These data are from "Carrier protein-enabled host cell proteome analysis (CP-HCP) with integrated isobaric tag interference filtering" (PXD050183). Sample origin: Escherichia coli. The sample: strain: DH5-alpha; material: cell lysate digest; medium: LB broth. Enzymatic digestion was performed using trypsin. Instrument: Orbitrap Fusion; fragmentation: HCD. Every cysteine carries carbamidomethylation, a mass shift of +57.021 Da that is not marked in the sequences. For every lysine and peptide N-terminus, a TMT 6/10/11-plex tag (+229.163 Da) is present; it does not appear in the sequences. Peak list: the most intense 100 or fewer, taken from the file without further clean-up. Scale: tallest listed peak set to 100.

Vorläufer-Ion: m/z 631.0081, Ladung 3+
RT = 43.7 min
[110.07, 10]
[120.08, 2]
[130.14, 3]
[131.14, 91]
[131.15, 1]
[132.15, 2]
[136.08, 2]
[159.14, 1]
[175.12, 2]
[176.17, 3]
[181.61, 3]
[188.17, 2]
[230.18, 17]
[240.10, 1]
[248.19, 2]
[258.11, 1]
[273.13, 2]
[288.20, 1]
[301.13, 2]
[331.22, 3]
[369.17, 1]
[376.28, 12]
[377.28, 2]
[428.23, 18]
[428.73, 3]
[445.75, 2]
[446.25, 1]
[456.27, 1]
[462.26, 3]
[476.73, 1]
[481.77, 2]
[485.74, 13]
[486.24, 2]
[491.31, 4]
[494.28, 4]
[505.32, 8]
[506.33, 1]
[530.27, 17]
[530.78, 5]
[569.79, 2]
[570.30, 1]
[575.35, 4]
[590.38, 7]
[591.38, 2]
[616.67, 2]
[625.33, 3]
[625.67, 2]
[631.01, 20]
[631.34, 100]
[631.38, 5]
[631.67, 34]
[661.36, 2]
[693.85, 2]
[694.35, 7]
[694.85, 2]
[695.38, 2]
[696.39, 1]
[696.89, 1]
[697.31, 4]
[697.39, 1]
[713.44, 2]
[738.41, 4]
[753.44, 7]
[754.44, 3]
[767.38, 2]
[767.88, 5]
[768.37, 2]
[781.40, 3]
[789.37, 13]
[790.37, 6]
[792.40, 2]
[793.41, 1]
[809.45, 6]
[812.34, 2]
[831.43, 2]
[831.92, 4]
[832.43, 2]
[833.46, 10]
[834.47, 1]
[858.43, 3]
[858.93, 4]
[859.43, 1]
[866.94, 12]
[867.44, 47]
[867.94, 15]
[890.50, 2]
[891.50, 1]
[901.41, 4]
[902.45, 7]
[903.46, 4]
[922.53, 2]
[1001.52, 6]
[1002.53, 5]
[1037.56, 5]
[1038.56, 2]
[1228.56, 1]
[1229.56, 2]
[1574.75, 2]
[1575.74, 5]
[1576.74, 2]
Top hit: TMLYAINGGVDEK and a sodium ion in place of a proton (+21.982 Da), position not fixed by the fragments (confidence 90%)
Neutral mass: 1890.002 Da
Peak assignments: 131.14 (reporter), 631.01 (precursor+++), 428.23 (y6++), 376.28 (y1), 505.32 (y2), 809.45 (b5), 738.41 (b4), 575.35 (b3), 462.26 (b2), 625.33 (precursor-NH3+++), 428.73 (y6++ iso1), 130.14 (reporter), 781.40 (y5-NH3), 331.22 (b1), 136.08 (imm(Y)), 132.15 (reporter iso1), 625.67 (precursor-NH3+++ iso1), 922.53 (b6), 377.28 (y1 iso1), 131.15 (reporter), 476.73 (y7-NH3++), 506.33 (y2 iso1)